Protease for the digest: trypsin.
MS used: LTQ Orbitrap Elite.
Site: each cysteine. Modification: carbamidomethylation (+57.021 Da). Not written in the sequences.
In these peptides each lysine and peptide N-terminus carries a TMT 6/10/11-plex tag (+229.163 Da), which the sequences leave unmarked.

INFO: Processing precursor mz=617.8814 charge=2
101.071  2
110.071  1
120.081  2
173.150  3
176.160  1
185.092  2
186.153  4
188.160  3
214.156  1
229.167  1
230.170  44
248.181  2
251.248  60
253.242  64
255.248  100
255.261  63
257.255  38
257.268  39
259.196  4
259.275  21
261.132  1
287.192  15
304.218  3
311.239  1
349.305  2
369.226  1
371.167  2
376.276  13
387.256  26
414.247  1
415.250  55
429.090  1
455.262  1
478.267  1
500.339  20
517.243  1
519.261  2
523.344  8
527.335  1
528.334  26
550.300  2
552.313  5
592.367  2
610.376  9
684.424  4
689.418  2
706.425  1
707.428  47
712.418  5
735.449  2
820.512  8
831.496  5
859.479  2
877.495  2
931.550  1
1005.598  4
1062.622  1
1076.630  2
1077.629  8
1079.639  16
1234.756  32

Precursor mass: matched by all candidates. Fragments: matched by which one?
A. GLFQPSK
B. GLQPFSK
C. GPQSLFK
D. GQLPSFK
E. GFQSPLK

Choice D (GQLPSFK). Count the b and y ions that match: 3 for A, 6 for B, 5 for C, 10 for D and 3 for E.

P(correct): 99%
Fragment matches: y1 +K (376.276), y2 +F (523.344), y3 +S (610.376), y4 +P (707.428), y5 +L (820.512), b1 +G (287.192), b2 +Q (415.250), b3 +L (528.334), b5 +PS (712.418), b6 +F (859.479), y3-H2O (592.367), y4-H2O (689.418), y6-NH3 (931.550), a1 (259.196), a2 (387.256), a3 (500.339), a5 (684.424), a6 (831.496), precursor (1234.756), imm Q (101.071), imm F (120.081), tag ion (230.170)